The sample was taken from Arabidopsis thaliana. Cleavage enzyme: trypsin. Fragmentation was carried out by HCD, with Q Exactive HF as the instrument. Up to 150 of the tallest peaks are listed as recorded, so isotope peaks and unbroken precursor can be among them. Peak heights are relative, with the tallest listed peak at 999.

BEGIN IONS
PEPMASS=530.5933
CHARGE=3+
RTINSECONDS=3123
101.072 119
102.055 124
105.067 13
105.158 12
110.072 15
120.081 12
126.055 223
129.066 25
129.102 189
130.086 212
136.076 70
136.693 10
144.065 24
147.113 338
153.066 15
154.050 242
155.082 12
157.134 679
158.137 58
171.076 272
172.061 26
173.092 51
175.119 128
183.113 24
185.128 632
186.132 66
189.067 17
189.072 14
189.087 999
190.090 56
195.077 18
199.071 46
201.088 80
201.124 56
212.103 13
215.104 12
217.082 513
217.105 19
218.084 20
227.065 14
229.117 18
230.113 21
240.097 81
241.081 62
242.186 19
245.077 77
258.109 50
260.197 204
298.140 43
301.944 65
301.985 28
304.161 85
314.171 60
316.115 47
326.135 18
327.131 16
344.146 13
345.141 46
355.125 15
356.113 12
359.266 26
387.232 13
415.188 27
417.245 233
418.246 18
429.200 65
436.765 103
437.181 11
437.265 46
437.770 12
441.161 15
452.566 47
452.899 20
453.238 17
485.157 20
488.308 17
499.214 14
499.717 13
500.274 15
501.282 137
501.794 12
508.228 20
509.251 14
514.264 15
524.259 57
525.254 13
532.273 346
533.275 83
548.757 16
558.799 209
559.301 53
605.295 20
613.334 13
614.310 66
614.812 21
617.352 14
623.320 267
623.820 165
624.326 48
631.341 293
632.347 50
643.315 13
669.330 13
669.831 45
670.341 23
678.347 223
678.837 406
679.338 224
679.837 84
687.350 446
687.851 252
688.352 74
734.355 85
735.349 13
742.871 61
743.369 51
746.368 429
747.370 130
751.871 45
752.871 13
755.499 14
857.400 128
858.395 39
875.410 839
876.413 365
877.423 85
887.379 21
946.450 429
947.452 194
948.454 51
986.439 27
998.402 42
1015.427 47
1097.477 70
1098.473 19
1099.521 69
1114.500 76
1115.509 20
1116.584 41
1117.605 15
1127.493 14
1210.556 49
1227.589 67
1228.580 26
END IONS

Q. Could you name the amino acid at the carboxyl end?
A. It is lysine (K).

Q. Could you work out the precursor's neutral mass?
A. Subtract 1.00728 from the m/z and multiply the result by 3: 1588.758 Da.

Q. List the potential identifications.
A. SEQEDEVREEVLK (99%)

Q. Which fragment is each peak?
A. imm(Q) = 101.072, imm(E) = 102.055, y1-H2O = 129.102, y1-NH3 = 130.086, y1 = 147.113, a2 = 189.087, a2 iso1 = 190.090, b2-H2O = 199.071, b2 = 217.082, b2 iso1 = 218.084, y2-H2O = 242.186, y2 = 260.197, internal-DEV-H2O = 326.135, b3-H2O = 327.131, internal-DEV = 344.146, b3 = 345.141, y3 = 359.266, y6(2+) = 387.232, y7(2+) = 436.765, y7(2+) iso1 = 437.265, y7(2+) iso2 = 437.770, y4 = 488.308, y8(2+) = 501.282, internal-EVRE = 514.264, y9(2+) = 558.799, y9(2+) iso1 = 559.301, y10-H2O(2+) = 614.310, y10-H2O(2+) iso1 = 614.812, y5 = 617.352, y10(2+) = 623.320, y10(2+) iso1 = 623.820, y10(2+) iso2 = 624.326, y11-H2O(2+) = 678.347, y11-NH3(2+) = 678.837, y11-NH3(2+) iso1 = 679.338, y11-NH3(2+) iso2 = 679.837, y11(2+) = 687.350, y11(2+) iso1 = 687.851, y11(2+) iso2 = 688.352, y12-H2O(2+) = 742.871, y12-H2O(2+) iso1 = 743.369, y12(2+) = 751.871, y9 = 1116.584
Probable co-eluting peptide: LAEDVDLER/2 at m/z 530.27, with y1 = 175.119, b2 = 185.128, y2 = 304.161, b3 = 314.171, y3 = 417.245, b4 = 429.200, y4 = 532.273, y5 = 631.341, y6 = 746.368, y7 = 875.410, y8 = 946.450